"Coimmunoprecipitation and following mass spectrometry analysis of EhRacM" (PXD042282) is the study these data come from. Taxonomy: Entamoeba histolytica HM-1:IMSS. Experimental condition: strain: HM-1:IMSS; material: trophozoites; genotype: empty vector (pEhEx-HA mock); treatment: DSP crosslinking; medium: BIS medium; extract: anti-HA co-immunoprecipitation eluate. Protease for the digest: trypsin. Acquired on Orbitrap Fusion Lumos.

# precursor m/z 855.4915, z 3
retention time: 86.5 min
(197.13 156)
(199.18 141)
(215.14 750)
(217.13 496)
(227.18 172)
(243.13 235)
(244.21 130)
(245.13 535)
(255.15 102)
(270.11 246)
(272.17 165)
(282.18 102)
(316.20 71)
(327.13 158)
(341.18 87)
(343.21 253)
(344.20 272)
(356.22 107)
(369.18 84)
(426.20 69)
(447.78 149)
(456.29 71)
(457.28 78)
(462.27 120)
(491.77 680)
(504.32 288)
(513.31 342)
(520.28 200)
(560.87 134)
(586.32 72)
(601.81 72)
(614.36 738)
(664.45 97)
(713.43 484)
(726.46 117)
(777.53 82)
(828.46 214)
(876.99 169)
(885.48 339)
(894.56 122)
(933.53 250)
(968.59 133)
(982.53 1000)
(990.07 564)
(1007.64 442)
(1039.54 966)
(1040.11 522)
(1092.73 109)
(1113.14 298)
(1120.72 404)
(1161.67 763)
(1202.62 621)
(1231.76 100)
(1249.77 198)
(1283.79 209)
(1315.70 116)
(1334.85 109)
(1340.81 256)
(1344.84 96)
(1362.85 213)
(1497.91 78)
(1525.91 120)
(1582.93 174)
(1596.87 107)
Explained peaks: 272.17 -> y2 +PR, 343.21 -> y3 +A, 456.29 -> y4 +I, 513.31 -> y5 +G, 614.36 -> y6 +T, 713.43 -> y7 +V, 828.46 -> y8 +D, 885.48 -> y9 +G, 982.53 -> y10 +P, 491.77 -> y10²⁺, 1039.54 -> y11 +G, 520.28 -> y11²⁺, 1202.62 -> y12 +Y, 601.81 -> y12²⁺, 1315.70 -> y13 +I, 1596.87 -> y16 +PAI, 876.99 -> y17²⁺ +R, 933.53 -> y18²⁺ +L, 990.07 -> y19²⁺ +I, 1113.14 -> y21²⁺ +FV, 1161.67 -> y22²⁺ +P, 243.13 -> b2 +EL, 586.32 -> b5 +PFV, 968.59 -> b8 +ILR, 1249.77 -> b11 +PAI, 1362.85 -> b12 +I, 1525.91 -> b13 +Y, 1582.93 -> b14 +G, 255.15 -> y2-NH3, 1231.76 -> b11-H2O, 1344.84 -> b12-H2O, 215.14 -> a2, 1334.85 -> a12, 1497.91 -> a13, 199.18 -> int. IL-CO, 217.13 -> int. PF-CO, 227.18 -> int. IL, 245.13 -> int. PF, 270.11 -> int. PGD, 282.18 -> int. PAI, 327.13 -> int. GPGD, 344.20 -> int. PFV, 369.18 -> int. PGDV, 457.28 -> int. LPFV, 726.46 -> int. PFVILR
Peptide: ELPFVILRPAIIYGPGDVTGIAPR [very strong, 99%]
PTMs: none; Elemental formula: C121H194N30O31; Calculated monoisotopic mass: 2563.4526 Da; Precursor error: +0.0 ppm; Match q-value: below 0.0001; Source protein: NAD-dependent epimerase/dehydratase domain-containing protein (EHI_098800, C4M882); Protein positions: 165-188; Species: Entamoeba histolytica; Residues the ladder does not order: E1-L2, F4-V5, P9-I11, P23-R24